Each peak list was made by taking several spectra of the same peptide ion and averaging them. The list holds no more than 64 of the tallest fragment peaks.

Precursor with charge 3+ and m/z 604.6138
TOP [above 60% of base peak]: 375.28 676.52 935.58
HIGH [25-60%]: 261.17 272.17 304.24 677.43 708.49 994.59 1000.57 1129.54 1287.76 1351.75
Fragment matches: 676.52 [y(11)++]; 375.28 [y(3)+]; 935.58 [y(7)+]; 304.24 [y(2)+]; 1351.75 [y(11)+]
Best match: SIYPSAEEYM[+15.9949]IHAER [highly likely, 90%]
Mods: oxidation on M10; Formula: C79H118N20O27S; Explained intensity: 52%; Backbone bonds with an ion: 4 of 14; Order not fixed by the main ion series: S1-P4, S5-E8, Y9-H12, E14-R15

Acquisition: Sample: Zea mays. For these spectra the fragmentation method was HCD. Fragment m/z values are accurate only to about 0.5.